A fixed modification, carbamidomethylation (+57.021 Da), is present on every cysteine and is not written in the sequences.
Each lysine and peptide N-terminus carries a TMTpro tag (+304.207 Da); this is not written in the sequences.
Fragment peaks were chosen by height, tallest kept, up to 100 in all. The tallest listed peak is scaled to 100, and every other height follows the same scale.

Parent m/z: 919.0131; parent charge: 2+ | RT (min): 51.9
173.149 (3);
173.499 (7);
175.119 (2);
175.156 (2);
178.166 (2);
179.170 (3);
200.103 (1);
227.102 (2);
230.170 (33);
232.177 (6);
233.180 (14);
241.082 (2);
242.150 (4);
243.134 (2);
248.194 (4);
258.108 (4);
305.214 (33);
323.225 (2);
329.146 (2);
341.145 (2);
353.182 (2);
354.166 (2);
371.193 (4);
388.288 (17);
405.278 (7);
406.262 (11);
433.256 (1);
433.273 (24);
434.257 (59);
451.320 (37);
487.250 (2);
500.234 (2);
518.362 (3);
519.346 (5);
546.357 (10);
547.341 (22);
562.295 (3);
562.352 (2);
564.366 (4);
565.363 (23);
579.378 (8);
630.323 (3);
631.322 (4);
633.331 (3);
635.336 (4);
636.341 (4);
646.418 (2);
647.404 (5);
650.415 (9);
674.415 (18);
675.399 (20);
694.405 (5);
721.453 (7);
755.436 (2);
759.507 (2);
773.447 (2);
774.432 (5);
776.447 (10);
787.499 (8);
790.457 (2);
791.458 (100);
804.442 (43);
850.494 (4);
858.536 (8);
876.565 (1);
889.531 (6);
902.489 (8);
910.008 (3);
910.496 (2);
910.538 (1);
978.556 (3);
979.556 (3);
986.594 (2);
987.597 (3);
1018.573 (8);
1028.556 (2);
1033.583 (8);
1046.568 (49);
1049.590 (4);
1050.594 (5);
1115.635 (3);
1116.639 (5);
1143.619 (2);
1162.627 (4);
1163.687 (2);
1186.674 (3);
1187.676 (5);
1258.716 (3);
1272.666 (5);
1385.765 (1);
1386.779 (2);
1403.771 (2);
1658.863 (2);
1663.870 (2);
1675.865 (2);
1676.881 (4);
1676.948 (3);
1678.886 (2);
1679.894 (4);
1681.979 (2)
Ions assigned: 451.320 y1 +K | 565.363 y2 +N | 694.405 y3 +E | 791.458 y4 +P | 1033.583 y6 +LE | 1162.627 y7 +E | 1403.771 y9 +LQ | 434.257 b1 +E | 547.341 b2 +L | 675.399 b3 +Q | 804.442 b4 +E | 1046.568 b6 +LE | 1143.619 b7 +P | 1272.666 b8 +E | 773.447 y4-18 | 774.432 y4-17 | 902.489 y5-18 | 1385.765 y9-18 | 1028.556 b6-18 | 406.262 a1 | 519.346 a2 | 647.404 a3 | 776.447 a4 | 1018.573 a6 | 910.008 precursor-18(2+) | 910.496 precursor-17(2+) | 227.102 int(EP) | 242.150 int(LQ) | 243.134 int(EL) | 258.108 int(QE) | 341.145 int(PEN) | 353.182 int(LQE-18) | 371.193 int(LQE) | 500.234 int(QELE) | 305.214 cleaved tag | 1386.779 y9-18+i
Putative IDs:
1) ELQELEPENK	0.99
Elemental formula: C68[13C]14H135N15[15N]4O27
Intensity explained: 61%
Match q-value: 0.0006
Protein: Geranylgeranyl transferase type-2 subunit alpha (Rabggta, Q08602)
Residues: 373-382
Organism: Rattus norvegicus
Probably mixed in: QLQLAQEAAQK (2+, m/z 918.54): 546.357 b2 | 579.378 y2 | 650.415 y3 | 674.415 b3 | 721.453 y4 | 787.499 b4 | 850.494 y5 | 858.536 b5 | 978.556 y6 | 986.594 b6 | 1049.590 y7 | 1115.635 b7 | 1186.674 b8

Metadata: Source organism: Rattus norvegicus. The peptides result from digestion with trypsin. Acquisition: HCD on Orbitrap Fusion.